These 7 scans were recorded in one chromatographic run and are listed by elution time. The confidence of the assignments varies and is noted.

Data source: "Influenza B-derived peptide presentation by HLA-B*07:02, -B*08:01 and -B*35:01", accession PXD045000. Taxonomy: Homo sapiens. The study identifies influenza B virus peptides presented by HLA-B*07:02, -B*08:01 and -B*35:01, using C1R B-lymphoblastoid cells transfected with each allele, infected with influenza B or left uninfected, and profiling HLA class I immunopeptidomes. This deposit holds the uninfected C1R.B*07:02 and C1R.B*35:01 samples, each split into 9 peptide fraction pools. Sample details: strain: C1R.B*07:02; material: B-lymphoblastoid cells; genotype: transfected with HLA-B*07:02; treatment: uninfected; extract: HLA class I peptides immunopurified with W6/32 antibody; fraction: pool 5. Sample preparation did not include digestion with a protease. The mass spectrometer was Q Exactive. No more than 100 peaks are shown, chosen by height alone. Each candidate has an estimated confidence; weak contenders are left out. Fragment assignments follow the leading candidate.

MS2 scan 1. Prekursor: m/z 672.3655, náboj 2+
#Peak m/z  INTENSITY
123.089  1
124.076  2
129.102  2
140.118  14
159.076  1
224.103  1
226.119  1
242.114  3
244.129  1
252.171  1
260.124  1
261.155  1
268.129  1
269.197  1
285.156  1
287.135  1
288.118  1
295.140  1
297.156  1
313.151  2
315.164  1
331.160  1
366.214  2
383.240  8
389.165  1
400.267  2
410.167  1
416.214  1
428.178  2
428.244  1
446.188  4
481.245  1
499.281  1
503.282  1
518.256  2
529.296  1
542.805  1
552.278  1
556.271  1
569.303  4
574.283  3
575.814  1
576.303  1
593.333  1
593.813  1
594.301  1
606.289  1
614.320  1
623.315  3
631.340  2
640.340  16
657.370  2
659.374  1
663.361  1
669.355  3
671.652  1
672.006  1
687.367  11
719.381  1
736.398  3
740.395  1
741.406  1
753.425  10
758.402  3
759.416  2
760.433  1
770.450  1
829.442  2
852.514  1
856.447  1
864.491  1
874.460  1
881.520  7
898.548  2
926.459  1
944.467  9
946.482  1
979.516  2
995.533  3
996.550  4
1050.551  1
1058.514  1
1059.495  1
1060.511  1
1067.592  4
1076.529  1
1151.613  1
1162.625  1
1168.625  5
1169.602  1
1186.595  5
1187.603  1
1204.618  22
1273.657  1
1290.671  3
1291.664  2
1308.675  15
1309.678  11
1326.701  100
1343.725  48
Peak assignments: -
Best match: unidentified

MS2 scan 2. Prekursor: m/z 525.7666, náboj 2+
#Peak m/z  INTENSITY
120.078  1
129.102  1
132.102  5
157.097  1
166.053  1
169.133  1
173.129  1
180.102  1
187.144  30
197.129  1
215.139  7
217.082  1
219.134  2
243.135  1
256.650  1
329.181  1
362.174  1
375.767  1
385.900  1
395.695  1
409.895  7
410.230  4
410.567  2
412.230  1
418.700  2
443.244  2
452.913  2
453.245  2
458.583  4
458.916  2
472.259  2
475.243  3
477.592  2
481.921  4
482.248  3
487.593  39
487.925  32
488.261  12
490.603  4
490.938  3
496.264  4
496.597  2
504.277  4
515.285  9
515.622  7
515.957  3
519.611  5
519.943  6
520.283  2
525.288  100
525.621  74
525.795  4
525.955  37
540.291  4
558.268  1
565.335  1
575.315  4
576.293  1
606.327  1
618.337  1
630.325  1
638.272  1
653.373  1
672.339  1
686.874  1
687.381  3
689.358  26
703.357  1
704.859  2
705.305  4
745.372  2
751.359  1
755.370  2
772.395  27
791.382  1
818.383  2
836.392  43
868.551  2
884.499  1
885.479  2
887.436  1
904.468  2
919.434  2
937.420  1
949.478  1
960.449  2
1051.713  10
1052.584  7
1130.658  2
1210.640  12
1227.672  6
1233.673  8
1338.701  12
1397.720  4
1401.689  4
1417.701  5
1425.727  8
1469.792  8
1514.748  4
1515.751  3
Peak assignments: 132.102 [y1] | 187.144 [a2] | 197.129 [b2-H2O] | 215.139 [b2] | 243.135 [y2-H2O] | 362.174 [b3] | 395.695 [b7 2+] | 418.700 [y7 2+] | 443.244 [y8-CH4SO 2+] | 475.243 [y8 2+] | 504.277 [y4] | 575.315 [y5] | 689.358 [y6] | 703.357 [b6] | 772.395 [y7-CH4SO] | 818.383 [y7-H2O] | 836.392 [y7] | 885.479 [y8-CH4SO] | 919.434 [b8] | 949.478 [y8]
Best match: TLM(+15.99)NARSEL
Reliability: near certain
Formula: C42H75N13O16S
Monoisotopic mass: 1049.5175 Da
Precursor error: +1.0 ppm
Backbone bonds with an ion: 8 of 8

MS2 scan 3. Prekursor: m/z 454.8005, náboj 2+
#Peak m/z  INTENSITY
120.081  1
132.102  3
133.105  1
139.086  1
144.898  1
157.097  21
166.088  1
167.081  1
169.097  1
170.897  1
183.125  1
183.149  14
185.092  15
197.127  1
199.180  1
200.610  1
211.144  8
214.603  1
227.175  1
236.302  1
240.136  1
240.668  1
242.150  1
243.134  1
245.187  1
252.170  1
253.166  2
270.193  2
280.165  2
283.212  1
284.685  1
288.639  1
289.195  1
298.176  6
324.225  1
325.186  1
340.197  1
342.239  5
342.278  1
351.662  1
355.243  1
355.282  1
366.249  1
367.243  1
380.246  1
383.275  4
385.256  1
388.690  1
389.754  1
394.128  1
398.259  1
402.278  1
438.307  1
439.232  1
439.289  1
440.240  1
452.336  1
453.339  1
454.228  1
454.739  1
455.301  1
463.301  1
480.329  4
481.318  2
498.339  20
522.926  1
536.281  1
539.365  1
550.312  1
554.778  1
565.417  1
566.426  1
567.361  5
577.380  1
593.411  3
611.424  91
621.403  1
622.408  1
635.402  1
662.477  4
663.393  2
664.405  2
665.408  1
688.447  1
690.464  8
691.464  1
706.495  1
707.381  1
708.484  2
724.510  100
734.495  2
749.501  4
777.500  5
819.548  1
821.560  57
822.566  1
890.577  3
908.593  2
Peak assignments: 132.102 [y1] | 133.105 [y1 13C] | 157.097 [a2] | 167.081 [b2-H2O] | 183.149 [int. PI-CO] | 185.092 [b2] | 211.144 [int. PI] | 227.175 [y2-H2O] | 245.187 [y2] | 270.193 [int. IR] | 280.165 [b3-H2O] | 298.176 [b3] | 342.239 [y3] | 367.243 [int. IRP] | 380.246 [b7-H2O 2+] | 383.275 [int. IIR] | 480.329 [y4-H2O] | 481.318 [y4-NH3] | 498.339 [y4] | 539.365 [a5] | 567.361 [b5] | 577.380 [int. PIIRP] | 611.424 [y5] | 690.464 [int. PIIRPL] | 691.464 [int. PIIRPL 13C] | 724.510 [y6] | 749.501 [a7] | 777.500 [b7] | 821.560 [y7] | 822.566 [y7 13C] | 908.593 [parent]
Best match: SPIIRPLL
Reliability: near certain
Formula: C43H77N11O10
Monoisotopic mass: 907.5855 Da
Precursor error: +1.1 ppm
Backbone bonds with an ion: 7 of 7

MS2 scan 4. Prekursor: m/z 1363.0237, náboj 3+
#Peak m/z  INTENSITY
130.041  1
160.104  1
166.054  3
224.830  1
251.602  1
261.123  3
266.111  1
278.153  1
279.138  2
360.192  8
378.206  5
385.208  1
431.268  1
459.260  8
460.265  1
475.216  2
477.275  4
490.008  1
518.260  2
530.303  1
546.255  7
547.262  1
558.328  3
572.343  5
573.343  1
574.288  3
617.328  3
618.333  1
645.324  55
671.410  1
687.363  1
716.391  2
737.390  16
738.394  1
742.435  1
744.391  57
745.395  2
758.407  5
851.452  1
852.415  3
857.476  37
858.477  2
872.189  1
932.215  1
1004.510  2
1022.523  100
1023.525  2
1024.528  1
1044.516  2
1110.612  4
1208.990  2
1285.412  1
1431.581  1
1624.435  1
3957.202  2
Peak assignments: -
Best match: not identified

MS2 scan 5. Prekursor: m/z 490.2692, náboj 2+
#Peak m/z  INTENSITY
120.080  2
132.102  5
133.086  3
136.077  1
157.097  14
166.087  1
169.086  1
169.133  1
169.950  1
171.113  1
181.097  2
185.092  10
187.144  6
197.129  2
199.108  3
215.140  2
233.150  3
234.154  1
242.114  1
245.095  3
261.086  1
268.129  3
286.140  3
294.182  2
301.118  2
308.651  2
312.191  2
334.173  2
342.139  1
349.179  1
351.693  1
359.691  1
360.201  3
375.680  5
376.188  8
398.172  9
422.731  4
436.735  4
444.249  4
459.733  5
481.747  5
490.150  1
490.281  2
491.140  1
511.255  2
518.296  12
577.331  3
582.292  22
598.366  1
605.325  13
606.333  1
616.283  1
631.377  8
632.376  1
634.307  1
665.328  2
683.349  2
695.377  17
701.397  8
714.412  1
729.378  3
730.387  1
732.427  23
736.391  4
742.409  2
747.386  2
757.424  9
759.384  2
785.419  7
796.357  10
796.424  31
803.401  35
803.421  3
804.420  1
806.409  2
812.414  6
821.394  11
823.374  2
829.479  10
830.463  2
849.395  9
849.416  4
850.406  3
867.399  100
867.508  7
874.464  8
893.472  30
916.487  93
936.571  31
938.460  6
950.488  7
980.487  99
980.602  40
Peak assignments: 120.080 [imm(F)] | 157.097 [b2] | 166.087 [y1] | 268.129 [b3-NH3] | 398.172 [y3] | 481.747 [parent-NH3 2+] | 511.255 [y4] | 582.292 [y5] | 695.377 [y6] | 806.409 [y7-NH3]
Best match: GVQIAIMTF
Reliability: likely

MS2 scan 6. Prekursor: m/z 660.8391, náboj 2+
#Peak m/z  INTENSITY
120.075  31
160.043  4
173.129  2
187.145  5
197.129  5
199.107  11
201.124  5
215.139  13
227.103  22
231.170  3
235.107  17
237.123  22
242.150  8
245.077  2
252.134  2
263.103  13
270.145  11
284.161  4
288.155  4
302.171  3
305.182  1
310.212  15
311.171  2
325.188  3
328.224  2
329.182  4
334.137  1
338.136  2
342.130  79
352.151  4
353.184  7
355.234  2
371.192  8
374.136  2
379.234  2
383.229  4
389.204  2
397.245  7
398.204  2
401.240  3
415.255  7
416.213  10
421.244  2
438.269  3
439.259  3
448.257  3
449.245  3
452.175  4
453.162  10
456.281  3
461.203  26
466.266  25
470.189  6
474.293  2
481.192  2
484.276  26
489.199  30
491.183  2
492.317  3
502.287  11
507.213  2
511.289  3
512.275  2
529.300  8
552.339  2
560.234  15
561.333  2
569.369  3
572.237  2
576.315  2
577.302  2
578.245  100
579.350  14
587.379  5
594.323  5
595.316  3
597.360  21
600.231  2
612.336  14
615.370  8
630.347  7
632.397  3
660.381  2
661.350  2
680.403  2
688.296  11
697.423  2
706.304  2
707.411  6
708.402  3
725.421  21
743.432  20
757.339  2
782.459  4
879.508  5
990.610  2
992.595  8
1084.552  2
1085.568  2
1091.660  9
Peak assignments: 187.145 [a2] | 197.129 [b2-H2O] | 215.139 [b2] | 237.123 [y2] | 270.145 [int. ISS-H2O] | 284.161 [int. TIS-H2O] | 288.155 [int. ISS] | 302.171 [int. TIS] | 310.212 [b3-H2O] | 311.171 [int. SLQ-H2O] | 328.224 [b3] | 329.182 [int. SLQ] | 334.137 [y3-H2O] | 342.130 [int. PED] | 352.151 [y3] | 389.204 [int. TISS] | 397.245 [b4-H2O] | 401.240 [int. ISSL] | 415.255 [b4] | 416.213 [int. SSLQ] | 470.189 [int. QPED] | 474.293 [a5] | 481.192 [y4] | 484.276 [b5-H2O] | 489.199 [int. PEDF] | 502.287 [b5] | 560.234 [y5-H2O] | 578.245 [y5] | 587.379 [a6] | 597.360 [b6-H2O] | 615.370 [b6] | 688.296 [y6-H2O] | 706.304 [y6] | 725.421 [b7-H2O] | 743.432 [b7] | 1084.552 [b10]
Best match: LTISSLQPEDFA
Reliability: near certain
Formula: C59H93N13O21
Monoisotopic mass: 1319.6609 Da
Precursor error: +2.1 ppm
Backbone bonds with an ion: 9 of 11

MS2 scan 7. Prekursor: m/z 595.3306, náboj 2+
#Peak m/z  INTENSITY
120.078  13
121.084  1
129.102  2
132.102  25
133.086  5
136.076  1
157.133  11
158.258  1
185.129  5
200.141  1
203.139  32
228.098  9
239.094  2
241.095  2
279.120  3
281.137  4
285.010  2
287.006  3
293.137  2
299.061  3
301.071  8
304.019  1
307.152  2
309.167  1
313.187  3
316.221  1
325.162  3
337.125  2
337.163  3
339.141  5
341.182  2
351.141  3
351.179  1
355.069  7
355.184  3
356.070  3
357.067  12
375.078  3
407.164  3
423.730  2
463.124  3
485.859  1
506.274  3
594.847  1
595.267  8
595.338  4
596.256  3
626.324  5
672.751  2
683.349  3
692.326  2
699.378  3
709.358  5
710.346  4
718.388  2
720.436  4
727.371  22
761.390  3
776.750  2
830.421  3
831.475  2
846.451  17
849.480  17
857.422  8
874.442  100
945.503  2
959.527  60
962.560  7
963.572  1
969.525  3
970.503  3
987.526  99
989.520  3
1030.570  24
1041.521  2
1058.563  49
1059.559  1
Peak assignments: 132.102 [y1] | 185.129 [y2-H2O] | 203.139 [y2] | 228.098 [b2] | 313.187 [a3] | 316.221 [y3] | 341.182 [b3] | 355.184 [b6-H2O 2+] | 626.324 [b5] | 699.378 [a6] | 709.358 [b6-H2O] | 710.346 [b6-NH3] | 720.436 [y6] | 727.371 [b6] | 831.475 [y7-H2O] | 846.451 [a7] | 849.480 [y7] | 857.422 [b7-NH3] | 874.442 [b7] | 959.527 [a8] | 962.560 [y8] | 963.572 [y8 13C] | 969.525 [b8-H2O] | 970.503 [b8-NH3] | 987.526 [b8] | 1030.570 [a9] | 1058.563 [b9] | 1059.559 [b9 13C]
Best match: (+42.01)-ANLERTFIAI
Reliability: near certain
Formula: C54H88N14O16
Monoisotopic mass: 1188.6503 Da
Precursor error: -3.0 ppm
Backbone bonds with an ion: 8 of 9